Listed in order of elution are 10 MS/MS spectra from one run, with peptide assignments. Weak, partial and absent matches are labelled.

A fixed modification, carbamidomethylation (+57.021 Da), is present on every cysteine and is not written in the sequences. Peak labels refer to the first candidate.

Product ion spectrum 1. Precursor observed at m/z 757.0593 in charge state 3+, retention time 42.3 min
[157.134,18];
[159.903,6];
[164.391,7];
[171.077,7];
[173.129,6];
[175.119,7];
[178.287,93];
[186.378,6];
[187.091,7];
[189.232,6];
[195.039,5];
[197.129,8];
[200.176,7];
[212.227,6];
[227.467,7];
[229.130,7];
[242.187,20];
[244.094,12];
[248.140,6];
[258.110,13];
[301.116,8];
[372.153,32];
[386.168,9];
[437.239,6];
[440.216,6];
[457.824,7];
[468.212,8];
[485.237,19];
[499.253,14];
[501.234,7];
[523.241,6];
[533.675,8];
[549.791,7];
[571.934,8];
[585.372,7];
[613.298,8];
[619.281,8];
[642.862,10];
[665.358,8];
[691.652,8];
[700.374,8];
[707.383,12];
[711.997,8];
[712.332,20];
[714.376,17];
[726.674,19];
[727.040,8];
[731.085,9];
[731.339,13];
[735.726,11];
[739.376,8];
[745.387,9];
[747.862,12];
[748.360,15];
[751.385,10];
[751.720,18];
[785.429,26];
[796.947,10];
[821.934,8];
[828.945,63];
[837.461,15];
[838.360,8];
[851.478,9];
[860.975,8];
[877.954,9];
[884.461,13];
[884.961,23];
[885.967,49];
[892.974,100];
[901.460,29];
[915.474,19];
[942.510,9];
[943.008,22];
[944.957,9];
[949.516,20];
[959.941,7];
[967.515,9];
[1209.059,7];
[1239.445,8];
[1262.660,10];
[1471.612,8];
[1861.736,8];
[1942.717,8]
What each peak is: no ion series assigned
Assignment: none found
Precursor neutral mass: 2268.156 Da

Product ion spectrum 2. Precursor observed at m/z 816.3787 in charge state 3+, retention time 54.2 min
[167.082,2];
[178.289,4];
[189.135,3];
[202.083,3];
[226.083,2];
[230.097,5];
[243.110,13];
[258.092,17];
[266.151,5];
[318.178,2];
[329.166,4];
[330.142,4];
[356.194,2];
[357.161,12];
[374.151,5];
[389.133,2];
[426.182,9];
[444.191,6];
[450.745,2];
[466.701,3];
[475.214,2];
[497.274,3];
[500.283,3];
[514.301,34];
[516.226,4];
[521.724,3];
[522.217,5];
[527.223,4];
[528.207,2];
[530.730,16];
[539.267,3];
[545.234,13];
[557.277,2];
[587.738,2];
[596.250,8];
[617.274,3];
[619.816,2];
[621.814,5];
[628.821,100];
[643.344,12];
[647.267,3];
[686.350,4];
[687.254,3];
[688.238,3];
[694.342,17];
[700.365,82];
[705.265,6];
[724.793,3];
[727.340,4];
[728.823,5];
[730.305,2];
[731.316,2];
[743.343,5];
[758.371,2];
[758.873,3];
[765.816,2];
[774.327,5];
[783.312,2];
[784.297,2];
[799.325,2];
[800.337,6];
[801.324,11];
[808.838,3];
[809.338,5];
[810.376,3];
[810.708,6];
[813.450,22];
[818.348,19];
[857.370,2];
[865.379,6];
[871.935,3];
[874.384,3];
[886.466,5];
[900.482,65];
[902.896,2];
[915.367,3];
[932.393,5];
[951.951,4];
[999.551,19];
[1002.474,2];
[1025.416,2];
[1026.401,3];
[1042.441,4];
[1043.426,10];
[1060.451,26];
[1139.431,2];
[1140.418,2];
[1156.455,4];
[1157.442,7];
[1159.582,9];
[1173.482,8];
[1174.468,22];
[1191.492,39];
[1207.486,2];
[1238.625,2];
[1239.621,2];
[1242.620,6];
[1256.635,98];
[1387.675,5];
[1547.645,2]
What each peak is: 318.178 = y2+ +E[Methyl]R, 514.301 = y4+ +PV, 643.344 = y5+ +E, 700.365 = y6+ +G, 813.450 = y7+ +L, 900.482 = y8+ +S, 450.745 = y8++, 999.551 = y9+ +V, 500.283 = y9++, 1159.582 = y10+ +C, 1256.635 = y11+ +P, 628.821 = y11++, 1387.675 = y12+ +M, 694.342 = y12++, 758.371 = y13++ +Q, 871.935 = y15++ +IN, 951.951 = y16++ +C, 1002.474 = y17++ +T, 202.083 = b2+ +SN, 330.142 = b3+ +Q, 545.234 = b5+ +NT, 705.265 = b6+ +C, 818.348 = b7+ +I, 932.393 = b8+ +N, 1060.451 = b9+ +Q, 1191.492 = b10+ +M, 1547.645 = b13+ +PCV, 497.274 = y4-NH3+, 1238.625 = y11-H2O+, 619.816 = y11-H2O++, 527.223 = b5-H2O+, 528.207 = b5-NH3+, 687.254 = b6-H2O+, 688.238 = b6-NH3+, 800.337 = b7-H2O+, 801.324 = b7-NH3+, 915.367 = b8-NH3+, 1042.441 = b9-H2O+, 1043.426 = b9-NH3+, 1173.482 = b10-H2O+, 1174.468 = b10-NH3+, 810.376 = precursor-H2O+++, 810.708 = precursor-NH3+++, 230.097 = int(PC-CO), 243.110 = int(NQ), 258.092 = int(PC), 356.194 = int(INQ), 357.161 = int(QMP), 374.151 = int(NQM), 389.133 = int(MPC), 444.191 = int(PCVS), 516.226 = int(CINQ), 557.277 = int(PCVSL), 758.873 = y13++ M+1, 1239.621 = y11-H2O+ M+1
Assignment: SNQNTCINQMPCVSLGEPVE[Methyl]R (low); alternatively SNQNTCINQMPCVSLGEPVER[Methyl] (very low)
Same sequence; the site is what is uncertain.
Source protein: DNA-directed RNA polymerase subunit beta (rpoB, P0A8V4) | Residues: 759-779 | Precursor neutral mass: 2446.114 Da

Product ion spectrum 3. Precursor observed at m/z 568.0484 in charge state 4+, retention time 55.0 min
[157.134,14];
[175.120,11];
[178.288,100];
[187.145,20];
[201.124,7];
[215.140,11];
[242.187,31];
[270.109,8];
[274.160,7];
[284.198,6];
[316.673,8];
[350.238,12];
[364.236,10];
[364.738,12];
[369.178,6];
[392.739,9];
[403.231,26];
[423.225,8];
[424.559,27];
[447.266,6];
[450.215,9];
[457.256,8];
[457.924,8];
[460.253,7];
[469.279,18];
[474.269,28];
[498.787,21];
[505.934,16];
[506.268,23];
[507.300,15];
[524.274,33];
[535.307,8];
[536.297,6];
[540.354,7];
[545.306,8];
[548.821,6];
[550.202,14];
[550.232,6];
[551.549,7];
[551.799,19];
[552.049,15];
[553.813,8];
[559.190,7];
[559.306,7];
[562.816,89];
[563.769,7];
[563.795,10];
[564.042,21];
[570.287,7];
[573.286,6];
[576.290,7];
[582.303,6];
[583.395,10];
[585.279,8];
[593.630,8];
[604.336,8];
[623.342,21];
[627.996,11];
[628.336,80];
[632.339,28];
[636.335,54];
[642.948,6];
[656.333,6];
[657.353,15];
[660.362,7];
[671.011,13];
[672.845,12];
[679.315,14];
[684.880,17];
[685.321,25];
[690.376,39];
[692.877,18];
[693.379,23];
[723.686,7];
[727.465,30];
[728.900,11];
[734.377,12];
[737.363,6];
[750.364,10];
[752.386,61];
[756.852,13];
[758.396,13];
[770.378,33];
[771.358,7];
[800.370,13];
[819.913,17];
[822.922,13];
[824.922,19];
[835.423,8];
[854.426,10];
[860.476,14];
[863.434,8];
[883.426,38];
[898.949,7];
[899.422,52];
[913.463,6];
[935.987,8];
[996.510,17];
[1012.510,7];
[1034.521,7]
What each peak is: 423.225 = y3+ +FEK, 524.274 = y4+ +T, 623.342 = y5+ +V, 752.386 = y6+ +E, 883.426 = y7+ +M, 996.510 = y8+ +I, 727.465 = b6+, 364.236 = b6++, 498.787 = b9++ +PGD, 562.816 = b10++ +Q, 636.335 = b11++ +M[Oxidation], 424.559 = b11+++, 692.877 = b12++ +I, 758.396 = b13++ +M, 505.934 = b13+++, 822.922 = b14++ +E, 506.268 = y4-H2O+, 734.377 = y6-H2O+, 563.769 = y9-NH3++, 553.813 = b10-H2O++, 551.549 = precursor-CH4SO++++, 270.109 = int(PGD), 369.178 = int(VPGD), 364.738 = b6++ M+1, 551.799 = precursor-CH4SO++++ M+1, 552.049 = precursor-CH4SO++++ M+2, 693.379 = b12++ M+1
Assignment: FKRPVVPGDQM[Oxidation]IMEVTFEK isolated at M+2 (low); alternatively FKRPVVPGDQMIM[Oxidation]EVTFEK isolated at M+2 (low)
Same sequence; the site is what is uncertain.
Source protein: 3-hydroxyacyl-[acyl-carrier-protein] dehydratase FabZ (fabZ, P0A6Q8) | Residues: 101-119 | Precursor neutral mass: 2268.164 Da (M+2 peak)

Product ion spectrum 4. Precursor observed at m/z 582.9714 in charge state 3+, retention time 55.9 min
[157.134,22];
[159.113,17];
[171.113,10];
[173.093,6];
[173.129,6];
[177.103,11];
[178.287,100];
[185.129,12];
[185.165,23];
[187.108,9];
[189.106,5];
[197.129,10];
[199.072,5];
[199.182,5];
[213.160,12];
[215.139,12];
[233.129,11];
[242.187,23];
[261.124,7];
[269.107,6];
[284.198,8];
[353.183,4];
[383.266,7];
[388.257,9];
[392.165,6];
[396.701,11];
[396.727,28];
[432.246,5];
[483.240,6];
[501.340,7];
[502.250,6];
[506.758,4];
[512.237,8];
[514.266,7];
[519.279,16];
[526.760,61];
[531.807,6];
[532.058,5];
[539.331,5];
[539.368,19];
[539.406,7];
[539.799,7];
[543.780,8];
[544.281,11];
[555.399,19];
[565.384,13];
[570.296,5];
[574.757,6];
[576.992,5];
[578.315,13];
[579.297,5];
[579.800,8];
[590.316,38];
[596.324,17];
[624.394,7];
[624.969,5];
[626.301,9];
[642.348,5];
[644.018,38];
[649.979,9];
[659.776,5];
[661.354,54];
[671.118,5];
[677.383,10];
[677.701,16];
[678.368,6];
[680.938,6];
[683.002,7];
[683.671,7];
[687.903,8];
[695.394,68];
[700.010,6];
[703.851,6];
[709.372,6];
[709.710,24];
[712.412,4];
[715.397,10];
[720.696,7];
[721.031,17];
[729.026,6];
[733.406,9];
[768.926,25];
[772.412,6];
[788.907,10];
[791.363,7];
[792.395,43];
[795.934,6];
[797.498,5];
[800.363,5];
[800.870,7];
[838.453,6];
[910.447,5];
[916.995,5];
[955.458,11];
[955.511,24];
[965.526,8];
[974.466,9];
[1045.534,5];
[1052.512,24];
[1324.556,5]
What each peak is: 432.246 = y4+, 519.279 = y5+ +S, 590.316 = y6+ +A, 661.354 = y7+ +A, 792.395 = y8+ +M, 396.701 = y8++, 955.458 = y9+ +Y, 1052.512 = y10+ +P, 526.760 = y10++, 269.107 = b2+ +MH, 483.240 = b4+ +LT, 596.324 = b5+ +L, 695.394 = b6+ +V, 396.727 = b7++ +P, 955.511 = b8+ +Y, 543.780 = b9++ +M, 579.297 = b10++ +A, 502.250 = y5-NH3+, 578.315 = b5-H2O+, 677.383 = b6-H2O+, 570.296 = b10-H2O++, 392.165 = int(PYM)
Assignment: MHLTLVPYMAASGEVK (high)
Source protein: CTP synthase (pyrG, P0A7E7) | Residues: 172-187 | Precursor neutral mass: 1745.892 Da

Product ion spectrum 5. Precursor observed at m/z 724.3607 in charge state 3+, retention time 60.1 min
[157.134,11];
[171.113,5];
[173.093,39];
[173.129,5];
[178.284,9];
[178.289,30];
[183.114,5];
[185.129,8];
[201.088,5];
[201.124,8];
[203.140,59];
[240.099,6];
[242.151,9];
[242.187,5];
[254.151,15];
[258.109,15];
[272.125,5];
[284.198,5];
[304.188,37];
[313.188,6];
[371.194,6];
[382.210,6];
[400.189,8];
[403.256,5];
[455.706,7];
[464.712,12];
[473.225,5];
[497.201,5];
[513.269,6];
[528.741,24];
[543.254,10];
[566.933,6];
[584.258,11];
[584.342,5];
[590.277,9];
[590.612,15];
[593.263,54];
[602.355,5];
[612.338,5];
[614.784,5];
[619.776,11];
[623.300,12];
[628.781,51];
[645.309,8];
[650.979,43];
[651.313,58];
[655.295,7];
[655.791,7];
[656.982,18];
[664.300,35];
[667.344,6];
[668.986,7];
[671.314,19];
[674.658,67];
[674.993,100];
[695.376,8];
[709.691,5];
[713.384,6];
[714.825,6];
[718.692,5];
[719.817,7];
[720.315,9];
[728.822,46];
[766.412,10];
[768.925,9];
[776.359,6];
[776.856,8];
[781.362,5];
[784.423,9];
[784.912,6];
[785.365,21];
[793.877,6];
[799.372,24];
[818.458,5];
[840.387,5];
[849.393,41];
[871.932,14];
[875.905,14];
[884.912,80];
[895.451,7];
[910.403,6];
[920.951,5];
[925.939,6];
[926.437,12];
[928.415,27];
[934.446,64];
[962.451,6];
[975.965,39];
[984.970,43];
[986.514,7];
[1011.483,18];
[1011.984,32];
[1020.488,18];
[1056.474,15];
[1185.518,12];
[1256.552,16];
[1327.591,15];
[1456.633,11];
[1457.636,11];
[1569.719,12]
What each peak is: 203.140 = y2+ +AI, 304.188 = y3+ +T, 403.256 = y4+ +V, 602.355 = y6+ +QA, 543.254 = b4+, 671.314 = b5+ +Q, 799.372 = b6+ +Q, 400.189 = b6++, 928.415 = b7+ +E, 464.712 = b7++, 1056.474 = b8+ +Q, 528.741 = b8++, 1185.518 = b9+ +E, 593.263 = b9++, 1256.552 = b10+ +A, 628.781 = b10++, 1327.591 = b11+ +A, 664.300 = b11++, 1456.633 = b12+ +E, 728.822 = b12++, 1569.719 = b13+ +L, 785.365 = b13++, 849.393 = b14++ +Q, 884.912 = b15++ +A, 934.446 = b16++ +V, 984.970 = b17++ +T, 1020.488 = b18++ +A, 185.129 = y2-H2O+, 584.342 = y6-H2O+, 781.362 = b6-H2O+, 910.403 = b7-H2O+, 455.706 = b7-H2O++, 584.258 = b9-H2O++, 619.776 = b10-H2O++, 655.295 = b11-H2O++, 655.791 = b11-NH3++, 719.817 = b12-H2O++, 720.315 = b12-NH3++, 776.359 = b13-H2O++, 776.856 = b13-NH3++, 840.387 = b14-H2O++, 875.905 = b15-H2O++, 925.939 = b16-NH3++, 975.965 = b17-H2O++, 1011.483 = b18-H2O++, 1011.984 = b18-NH3++, 171.113 = int(AV), 173.093 = int(TA), 173.129 = int(VT-CO), 183.114 = int(VT-H2O), 201.088 = int(EA), 201.124 = int(VT), 240.099 = int(QE-H2O), 242.151 = int(LQ), 258.109 = int(QE), 272.125 = int(EAA), 313.188 = int(LQA), 371.194 = int(ELQ), 926.437 = b16-NH3++ M+1, 1457.636 = b12+ M+1
Assignment: ERQEQQEQEAAELQAVTAI (high)
Source protein: DNA-directed RNA polymerase subunit omega (rpoZ, P0A802) | Residues: 68-86 | Precursor neutral mass: 2170.060 Da

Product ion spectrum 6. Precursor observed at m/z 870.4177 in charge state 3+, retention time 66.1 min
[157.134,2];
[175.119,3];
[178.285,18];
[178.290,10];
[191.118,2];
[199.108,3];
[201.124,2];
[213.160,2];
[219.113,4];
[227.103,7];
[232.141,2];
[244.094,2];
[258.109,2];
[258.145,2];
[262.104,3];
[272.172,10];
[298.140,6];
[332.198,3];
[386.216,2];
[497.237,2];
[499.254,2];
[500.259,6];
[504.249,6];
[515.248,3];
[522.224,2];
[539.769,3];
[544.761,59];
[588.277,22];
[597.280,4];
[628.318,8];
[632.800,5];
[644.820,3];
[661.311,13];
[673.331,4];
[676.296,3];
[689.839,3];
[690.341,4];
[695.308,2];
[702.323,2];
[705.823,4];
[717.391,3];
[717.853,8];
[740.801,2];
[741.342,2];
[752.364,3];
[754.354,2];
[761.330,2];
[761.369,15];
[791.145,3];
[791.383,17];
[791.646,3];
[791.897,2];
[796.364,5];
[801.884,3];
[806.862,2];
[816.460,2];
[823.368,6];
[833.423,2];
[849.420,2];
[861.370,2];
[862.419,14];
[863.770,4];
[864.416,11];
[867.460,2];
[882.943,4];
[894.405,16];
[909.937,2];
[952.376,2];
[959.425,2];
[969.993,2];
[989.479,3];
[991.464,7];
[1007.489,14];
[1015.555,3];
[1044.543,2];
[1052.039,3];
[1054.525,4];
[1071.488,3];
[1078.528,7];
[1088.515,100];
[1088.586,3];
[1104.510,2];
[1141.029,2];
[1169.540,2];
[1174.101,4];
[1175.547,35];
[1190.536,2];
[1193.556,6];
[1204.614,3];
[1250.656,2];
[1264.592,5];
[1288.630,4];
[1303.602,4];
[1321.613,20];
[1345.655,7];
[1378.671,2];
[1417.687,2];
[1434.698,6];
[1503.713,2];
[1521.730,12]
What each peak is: 175.119 = y1+ +R, 272.172 = y2+ +P, 386.216 = y3+ +N, 500.259 = y4+ +N, 628.318 = y5+ +Q, 791.383 = y6+ +Y, 862.419 = y7+ +A, 991.464 = y8+ +E, 1088.515 = y9+ +P, 544.761 = y9++, 1175.547 = y10+ +S, 588.277 = y10++, 1288.630 = y11+ +L, 644.820 = y11++, 1345.655 = y12+ +G, 673.331 = y12++, 801.884 = y15++ +ADA, 219.113 = b2+ +AF, 332.198 = b3+ +L, 695.308 = b6+ +SM[Oxidation]E, 823.368 = b7+ +Q, 894.405 = b8+ +A, 1007.489 = b9+ +I, 1078.528 = b10+ +A, 1193.556 = b11+ +D, 1264.592 = b12+ +A, 1321.613 = b13+ +G, 1434.698 = b14+ +L, 1521.730 = b15+ +S, 1071.488 = y9-NH3+, 849.420 = y16-H2O++, 989.479 = b9-H2O+, 1303.602 = b13-H2O+, 1503.713 = b15-H2O+, 191.118 = a2+, 864.416 = precursor-H2O+++, 199.108 = int(PE-CO), 201.124 = int(LS), 227.103 = int(PE), 244.094 = int(DAG), 258.109 = int(EQ), 258.145 = int(GLS), 298.140 = int(PEA)
Assignment: AFLSM[Oxidation]EQAIADAGLSPEAYQNNPR (high)
Source protein: 3-oxoacyl-[acyl-carrier-protein] synthase 1 (fabB, P0A953) | Residues: 75-98 | Precursor neutral mass: 2608.231 Da

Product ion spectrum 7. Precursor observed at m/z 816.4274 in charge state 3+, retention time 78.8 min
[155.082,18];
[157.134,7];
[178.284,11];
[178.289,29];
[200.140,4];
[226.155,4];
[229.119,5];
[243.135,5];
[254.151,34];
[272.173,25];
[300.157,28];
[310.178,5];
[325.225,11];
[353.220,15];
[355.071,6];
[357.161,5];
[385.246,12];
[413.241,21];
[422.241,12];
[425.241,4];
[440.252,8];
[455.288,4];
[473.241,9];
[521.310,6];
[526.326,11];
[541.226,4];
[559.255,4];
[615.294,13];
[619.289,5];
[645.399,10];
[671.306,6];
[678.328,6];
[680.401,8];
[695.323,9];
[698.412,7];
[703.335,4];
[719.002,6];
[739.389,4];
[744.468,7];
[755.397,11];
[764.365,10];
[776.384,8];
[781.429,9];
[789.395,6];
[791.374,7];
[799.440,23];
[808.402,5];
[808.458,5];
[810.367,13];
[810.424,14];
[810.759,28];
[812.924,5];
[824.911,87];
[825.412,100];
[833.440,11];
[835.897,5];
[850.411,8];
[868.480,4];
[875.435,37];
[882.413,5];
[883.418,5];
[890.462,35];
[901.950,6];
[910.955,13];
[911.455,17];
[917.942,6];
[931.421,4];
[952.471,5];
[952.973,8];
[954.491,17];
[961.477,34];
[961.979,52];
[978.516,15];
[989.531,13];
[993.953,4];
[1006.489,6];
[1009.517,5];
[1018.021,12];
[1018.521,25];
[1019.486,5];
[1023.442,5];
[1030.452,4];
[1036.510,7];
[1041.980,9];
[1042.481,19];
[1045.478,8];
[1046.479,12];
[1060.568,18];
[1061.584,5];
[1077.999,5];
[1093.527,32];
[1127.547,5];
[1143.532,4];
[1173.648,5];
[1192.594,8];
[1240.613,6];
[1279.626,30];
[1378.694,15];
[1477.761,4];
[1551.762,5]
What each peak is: 272.173 = y2+ +PR, 978.516 = y8+, 1240.613 = y10+ +FN[Deamidated], 1551.762 = y13+ +PDV, 776.384 = y13++, 824.911 = y14++ +P, 875.435 = y15++ +T, 910.955 = y16++ +A, 961.477 = y17++ +T, 1018.021 = y18++ +L, 300.157 = b3+ +ALD, 413.241 = b4+ +I, 526.326 = b5+ +L, 698.412 = b7+ +TA, 901.950 = y16-H2O++, 952.471 = y17-H2O++, 952.973 = y17-NH3++, 680.401 = b7-H2O+, 157.134 = a2+, 385.246 = a4+, 810.424 = precursor-H2O+++, 810.759 = precursor-NH3+++, 455.288 = int(LDIL), 671.306 = int(PPDVFN[Deamidated]), 825.412 = y14++ M+1, 911.455 = y16++ M+1, 961.979 = y17++ M+1, 1018.521 = y18++ M+1
Assignment: ALDILTATPPDVFN[Deamidated]HNLENVPR (fairly high)
Source protein: Lipoyl synthase (lipA, P60718) | Residues: 179-200 | Precursor neutral mass: 2446.260 Da

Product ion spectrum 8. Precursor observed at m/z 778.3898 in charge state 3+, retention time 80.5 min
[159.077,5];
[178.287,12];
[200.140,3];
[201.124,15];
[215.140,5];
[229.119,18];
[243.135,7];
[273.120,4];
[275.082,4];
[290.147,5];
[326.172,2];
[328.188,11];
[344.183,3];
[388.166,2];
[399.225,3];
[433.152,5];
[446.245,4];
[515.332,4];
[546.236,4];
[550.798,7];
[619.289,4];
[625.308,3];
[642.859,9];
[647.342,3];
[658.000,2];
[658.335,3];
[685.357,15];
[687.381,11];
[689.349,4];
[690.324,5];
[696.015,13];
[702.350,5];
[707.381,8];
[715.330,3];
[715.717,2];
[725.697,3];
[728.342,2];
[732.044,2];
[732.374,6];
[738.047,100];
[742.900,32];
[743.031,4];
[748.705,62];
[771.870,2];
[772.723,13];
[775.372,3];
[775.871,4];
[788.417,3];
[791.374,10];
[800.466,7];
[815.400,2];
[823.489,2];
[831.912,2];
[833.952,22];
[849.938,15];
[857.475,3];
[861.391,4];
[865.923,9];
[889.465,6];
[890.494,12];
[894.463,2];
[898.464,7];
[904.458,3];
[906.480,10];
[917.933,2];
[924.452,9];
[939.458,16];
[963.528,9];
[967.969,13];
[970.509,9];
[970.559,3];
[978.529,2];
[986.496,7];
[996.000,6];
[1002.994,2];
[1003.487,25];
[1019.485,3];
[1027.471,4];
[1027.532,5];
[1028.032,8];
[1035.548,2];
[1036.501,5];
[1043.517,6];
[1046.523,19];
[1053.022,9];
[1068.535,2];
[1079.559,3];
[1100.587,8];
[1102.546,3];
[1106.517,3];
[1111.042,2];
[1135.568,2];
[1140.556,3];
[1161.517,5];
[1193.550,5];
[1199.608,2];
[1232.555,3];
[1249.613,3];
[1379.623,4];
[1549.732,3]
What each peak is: 446.245 = y4+, 1161.517 = y10+, 1232.555 = y11+ +A, 1379.623 = y12+ +F, 1549.732 = y14+ +GI, 775.372 = y14++, 831.912 = y15++ +L, 924.452 = y17++ +GQ, 967.969 = y18++ +S, 1003.487 = y19++ +A, 1053.022 = y20++ +V, 702.350 = y20+++, 229.119 = b2+ +DL, 328.188 = b3+ +V, 399.225 = b4+ +A, 201.124 = a2+, 775.871 = y14++ M+1
Assignment: DLVASGQLGIFAN[Deamidated]GYWGHPAMK (medium)
Precursor neutral mass: 2332.148 Da

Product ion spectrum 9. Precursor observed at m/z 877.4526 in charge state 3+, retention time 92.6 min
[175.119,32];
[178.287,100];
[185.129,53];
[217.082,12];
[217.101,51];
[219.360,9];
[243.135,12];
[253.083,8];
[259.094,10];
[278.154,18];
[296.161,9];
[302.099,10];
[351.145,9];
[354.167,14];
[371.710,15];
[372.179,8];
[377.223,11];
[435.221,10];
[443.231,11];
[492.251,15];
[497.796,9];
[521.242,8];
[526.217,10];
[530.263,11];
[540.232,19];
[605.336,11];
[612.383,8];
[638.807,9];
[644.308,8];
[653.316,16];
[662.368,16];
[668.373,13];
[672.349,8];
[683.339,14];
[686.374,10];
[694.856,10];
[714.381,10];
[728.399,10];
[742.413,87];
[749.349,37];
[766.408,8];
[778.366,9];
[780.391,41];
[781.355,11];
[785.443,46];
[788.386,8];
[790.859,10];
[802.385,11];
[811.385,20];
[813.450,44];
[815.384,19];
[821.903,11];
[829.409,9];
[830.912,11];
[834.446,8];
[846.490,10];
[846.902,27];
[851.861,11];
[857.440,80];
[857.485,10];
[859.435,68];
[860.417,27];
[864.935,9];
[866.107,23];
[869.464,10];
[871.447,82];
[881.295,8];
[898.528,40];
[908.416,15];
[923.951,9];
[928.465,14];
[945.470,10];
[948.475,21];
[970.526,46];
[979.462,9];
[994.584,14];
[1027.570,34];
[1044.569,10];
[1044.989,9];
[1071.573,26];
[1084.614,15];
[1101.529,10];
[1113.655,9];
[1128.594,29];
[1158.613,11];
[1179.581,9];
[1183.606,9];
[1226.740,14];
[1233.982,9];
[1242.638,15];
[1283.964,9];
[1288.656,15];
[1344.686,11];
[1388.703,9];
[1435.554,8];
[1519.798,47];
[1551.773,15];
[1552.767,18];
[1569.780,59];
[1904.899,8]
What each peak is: 175.119 = y1+ +R, 742.413 = y6+, 371.710 = y6++, 857.440 = y7+ +D, 970.526 = y8+ +I, 1071.573 = y9+ +T, 1128.594 = y10+ +G, 1242.638 = y11+ +N, 672.349 = y12++ +T, 802.385 = y14++ +ME, 217.082 = b2+ +TD, 686.374 = b6+, 785.443 = b7+ +V, 898.528 = b8+ +I, 1027.570 = b9+ +E, 1158.613 = b10+ +M, 1388.703 = b12+ +ET, 694.856 = b12++, 780.391 = b14++ +NG, 830.912 = b15++ +T, 821.903 = b15-H2O++, 871.447 = precursor-H2O+++
Assignment: TDLDKLVIEMETNGTIDPE[Methyl]E[Methyl]AIR (fairly high)
Source protein: DNA-directed RNA polymerase subunit alpha (rpoA, P0A7Z6) | Residues: 196-218 | Precursor neutral mass: 2629.336 Da

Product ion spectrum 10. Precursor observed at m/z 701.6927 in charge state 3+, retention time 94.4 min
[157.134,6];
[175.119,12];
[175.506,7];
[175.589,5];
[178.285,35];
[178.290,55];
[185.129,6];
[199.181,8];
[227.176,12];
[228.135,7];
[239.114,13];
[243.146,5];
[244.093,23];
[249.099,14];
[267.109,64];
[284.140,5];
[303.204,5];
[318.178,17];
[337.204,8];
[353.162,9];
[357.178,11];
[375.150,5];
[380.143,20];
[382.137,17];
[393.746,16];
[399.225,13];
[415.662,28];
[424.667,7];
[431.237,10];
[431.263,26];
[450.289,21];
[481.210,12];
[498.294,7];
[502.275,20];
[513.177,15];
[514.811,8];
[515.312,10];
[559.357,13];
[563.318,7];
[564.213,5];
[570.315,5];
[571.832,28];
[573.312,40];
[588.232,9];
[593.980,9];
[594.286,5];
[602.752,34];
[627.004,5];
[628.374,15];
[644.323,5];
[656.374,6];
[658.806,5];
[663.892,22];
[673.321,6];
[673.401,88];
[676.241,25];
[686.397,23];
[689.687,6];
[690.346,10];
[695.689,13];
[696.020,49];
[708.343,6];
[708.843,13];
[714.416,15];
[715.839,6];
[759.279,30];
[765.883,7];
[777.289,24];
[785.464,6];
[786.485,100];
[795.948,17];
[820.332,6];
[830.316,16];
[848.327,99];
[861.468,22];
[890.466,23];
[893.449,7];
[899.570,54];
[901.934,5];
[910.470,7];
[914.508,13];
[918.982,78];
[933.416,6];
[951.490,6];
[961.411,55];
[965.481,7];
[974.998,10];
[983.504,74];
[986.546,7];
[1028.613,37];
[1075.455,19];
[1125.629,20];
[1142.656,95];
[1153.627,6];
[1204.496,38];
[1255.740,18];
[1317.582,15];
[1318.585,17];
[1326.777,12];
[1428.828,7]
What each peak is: 175.119 = y1+ +R, 318.178 = y2+ +E[Methyl], 431.263 = y3+ +L, 559.357 = y4+ +K, 673.401 = y5+ +N, 337.204 = y5++, 786.485 = y6+ +I, 393.746 = y6++, 899.570 = y7+ +L, 450.289 = y7++, 1028.613 = y8+ +E, 514.811 = y8++, 1142.656 = y9+ +N, 571.832 = y9++, 1255.740 = y10+ +I, 628.374 = y10++, 1326.777 = y11+ +A, 663.892 = y11++, 714.416 = y12++ +T, 795.948 = y13++ +Y, 861.468 = y14++ +M, 918.982 = y15++ +D, 983.504 = y16++ +E, 267.109 = b2+ +HE, 382.137 = b3+ +D, 513.177 = b4+ +M, 676.241 = b5+ +Y, 777.289 = b6+ +T, 848.327 = b7+ +A, 424.667 = b7++, 961.411 = b8+ +I, 481.210 = b8++, 1075.455 = b9+ +N, 1204.496 = b10+ +E, 602.752 = b10++, 1317.582 = b11+ +L, 715.839 = b12++ +I, 893.449 = b15++ +NKL, 656.374 = y5-NH3+, 1125.629 = y9-NH3+, 563.318 = y9-NH3++, 910.470 = y15-NH3++, 974.998 = y16-NH3++, 249.099 = b2-H2O+, 759.279 = b6-H2O+, 380.143 = b6-H2O++, 830.316 = b7-H2O+, 415.662 = b7-H2O++, 239.114 = a2+, 820.332 = a7+, 933.416 = a8+, 695.689 = precursor-H2O+++, 696.020 = precursor-NH3+++, 157.134 = int(AI-CO), 185.129 = int(AI), 199.181 = int(LI-CO), 227.176 = int(LI), 228.135 = int(IN), 243.146 = int(NK), 244.093 = int(NE), 357.178 = int(INE), 515.312 = y8++ M+1, 1318.585 = b11+ M+1
Assignment: HEDMYTAINELINKLE[Methyl]R (fairly high)
Source protein: Ribosome-associated factor Y (yfiA, P0AD51) | Residues: 67-83 | Precursor neutral mass: 2102.056 Da

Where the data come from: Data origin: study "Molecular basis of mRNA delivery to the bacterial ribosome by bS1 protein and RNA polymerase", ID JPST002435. Sampled organism(s): Escherichia coli. Conditions of this sample: fraction: peptide SEC fraction 8. Digested with trypsin. The mass spectrometer used was Orbitrap Fusion Lumos, with HCD as the fragmentation method.